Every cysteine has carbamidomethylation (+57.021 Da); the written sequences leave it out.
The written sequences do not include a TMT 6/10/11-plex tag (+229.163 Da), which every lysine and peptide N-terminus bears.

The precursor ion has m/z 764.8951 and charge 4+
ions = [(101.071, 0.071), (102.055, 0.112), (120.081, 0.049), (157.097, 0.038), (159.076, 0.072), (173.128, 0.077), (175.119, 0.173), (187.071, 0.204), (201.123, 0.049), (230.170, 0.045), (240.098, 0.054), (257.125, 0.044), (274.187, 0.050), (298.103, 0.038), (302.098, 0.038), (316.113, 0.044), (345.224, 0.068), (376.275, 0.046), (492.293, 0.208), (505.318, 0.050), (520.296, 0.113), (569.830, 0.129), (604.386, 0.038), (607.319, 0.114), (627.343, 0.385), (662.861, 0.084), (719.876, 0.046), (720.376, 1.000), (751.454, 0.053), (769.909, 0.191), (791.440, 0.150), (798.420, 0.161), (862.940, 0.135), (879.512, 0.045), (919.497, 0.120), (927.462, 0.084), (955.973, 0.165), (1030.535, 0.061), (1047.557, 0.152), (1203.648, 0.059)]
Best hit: GSRPGAVGGAVDADVGEEGVQQALDFAVR
Confidence in the match: confident
Modifications: only the fixed ones
Chemical formula: C127[13C]4H211N38[15N]O45
Monoisotopic mass: 3055.5526 Da
Explained intensity: 91%
Order taken from the database: G1-A10, A23-L24
Annotated peaks: 175.12 is y1, 274.19 is y2, 345.22 is y3, 492.29 is y4, 607.32 is y5, 791.44 is y7, 919.50 is y8, 1047.56 is y9, 1203.65 is y11, 520.30 is b10++, 569.83 is b11++, 627.34 is b12++, 662.86 is b13++, 720.38 is b14++, 769.91 is b15++, 798.42 is b16++, 862.94 is b17++, 927.46 is b18++, 955.97 is b19++, 1030.54 is y9-NH3, 157.10 is int(VG), 159.08 is int(DA-CO), 187.07 is int(DA), 257.13 is int(QQ), 298.10 is int(GEE-H2O), 302.10 is int(DAD), 316.11 is int(GEE), 101.07 is Q immonium, 102.06 is E immonium, 120.08 is F immonium, 230.17 is whole tag

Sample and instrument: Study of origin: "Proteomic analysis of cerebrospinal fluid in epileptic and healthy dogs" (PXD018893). This sample is of Canis lupus familiaris origin. The sample: material: cerebrospinal fluid. The peptides result from digestion with trypsin. Instrument for these spectra: Q Exactive Plus.